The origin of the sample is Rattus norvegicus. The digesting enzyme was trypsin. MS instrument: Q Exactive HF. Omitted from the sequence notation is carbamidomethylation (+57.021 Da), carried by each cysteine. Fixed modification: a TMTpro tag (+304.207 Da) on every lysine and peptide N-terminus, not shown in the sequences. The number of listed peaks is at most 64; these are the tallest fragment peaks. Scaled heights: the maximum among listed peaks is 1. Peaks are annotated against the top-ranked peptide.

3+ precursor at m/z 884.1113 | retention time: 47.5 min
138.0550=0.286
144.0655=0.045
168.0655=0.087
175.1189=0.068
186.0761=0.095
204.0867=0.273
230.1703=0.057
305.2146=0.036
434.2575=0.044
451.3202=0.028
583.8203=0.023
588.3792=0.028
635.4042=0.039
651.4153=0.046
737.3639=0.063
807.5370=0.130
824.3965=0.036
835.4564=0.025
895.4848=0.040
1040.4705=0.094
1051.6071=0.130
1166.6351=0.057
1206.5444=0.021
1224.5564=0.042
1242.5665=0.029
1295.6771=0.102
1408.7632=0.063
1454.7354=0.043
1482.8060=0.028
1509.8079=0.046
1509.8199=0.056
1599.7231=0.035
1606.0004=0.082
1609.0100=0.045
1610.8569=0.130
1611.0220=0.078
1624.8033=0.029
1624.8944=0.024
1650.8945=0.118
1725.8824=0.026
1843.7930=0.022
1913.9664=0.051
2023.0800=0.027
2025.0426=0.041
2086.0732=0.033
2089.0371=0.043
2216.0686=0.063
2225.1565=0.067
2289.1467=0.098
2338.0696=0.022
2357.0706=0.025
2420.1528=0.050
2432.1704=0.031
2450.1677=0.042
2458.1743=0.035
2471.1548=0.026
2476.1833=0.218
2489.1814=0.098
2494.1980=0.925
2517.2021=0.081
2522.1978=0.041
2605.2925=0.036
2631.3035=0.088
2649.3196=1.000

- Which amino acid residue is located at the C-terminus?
  R, that is, arginine.

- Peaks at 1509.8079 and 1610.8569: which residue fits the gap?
  Taking the difference yields 101.0490, in agreement with threonine (T), residue mass 101.0477.

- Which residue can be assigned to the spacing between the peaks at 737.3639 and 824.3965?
  Peak-to-peak difference 87.0326; matches serine (S), residue mass 87.0320.

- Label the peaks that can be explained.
  175.1189 → y1
807.5370 → y4
1051.6071 → y6
1166.6351 → y7
583.8203 → y7^2
1295.6771 → y8
1408.7632 → y9
1509.8079 → y10
1610.8569 → y11
1725.8824 → y12
1913.9664 → y14
434.2575 → b1
737.3639 → b4
824.3965 → b5
1040.4705 → b7
1242.5665 → b9
1599.7231 → b12
1843.7930 → b14
1224.5564 → b9-18
305.2146 → intact tag

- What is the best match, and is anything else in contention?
  ESSESTN(deam)TTIEDEDTKVR
Match confidence: 99%

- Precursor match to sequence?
  The error is +0.2 ppm, given a calculated m/z of 884.1111.

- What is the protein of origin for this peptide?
  Calcium/calmodulin-dependent protein kinase type II subunit alpha (Camk2a, P11275), residues 329 to 346.